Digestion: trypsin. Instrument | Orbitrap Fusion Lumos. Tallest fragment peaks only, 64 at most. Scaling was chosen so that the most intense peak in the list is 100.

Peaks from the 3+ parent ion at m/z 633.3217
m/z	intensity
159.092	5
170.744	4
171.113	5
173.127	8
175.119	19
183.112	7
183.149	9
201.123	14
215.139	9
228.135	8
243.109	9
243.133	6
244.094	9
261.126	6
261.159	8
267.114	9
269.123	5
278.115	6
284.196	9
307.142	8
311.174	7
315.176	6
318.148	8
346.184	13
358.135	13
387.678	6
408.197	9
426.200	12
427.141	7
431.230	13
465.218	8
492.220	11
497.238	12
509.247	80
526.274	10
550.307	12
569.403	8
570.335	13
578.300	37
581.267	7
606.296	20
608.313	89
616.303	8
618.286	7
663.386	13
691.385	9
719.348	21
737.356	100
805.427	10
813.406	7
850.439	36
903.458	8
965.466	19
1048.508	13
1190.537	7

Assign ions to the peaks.
175.119 -> y1+ | 346.184 -> y3+ | 509.247 -> y4+ | 608.313 -> y5+ | 737.356 -> y6+ | 850.439 -> y7+ | 965.466 -> y8+ | 171.113 -> b2+ | 284.196 -> b3+ | 431.230 -> b4+ | 578.300 -> b5+ | 691.385 -> b6+ | 805.427 -> b7+ | 1048.508 -> b9+ | 492.220 -> y4-NH3+ | 719.348 -> y6-H2O+ | 1190.537 -> y10-NH3+ | 550.307 -> a5+ | 663.386 -> a6+ | 215.139 -> internal-LE-CO | 228.135 -> internal-IN | 243.109 -> internal-NQ | 243.133 -> internal-LE | 244.094 -> internal-QD | 261.126 -> internal-IM[Oxidation] | 261.159 -> internal-FI | 278.115 -> internal-YN | 318.148 -> internal-GIM[Oxidation] | 358.135 -> internal-NQD | 408.197 -> internal-IM[Oxidation]F | 465.218 -> internal-GIM[Oxidation]F

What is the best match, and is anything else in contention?
LGIM[Oxidation]FINQDLEVYNGR 0.99

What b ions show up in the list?
b2, b3, b4, b5, b6, b7 and b9.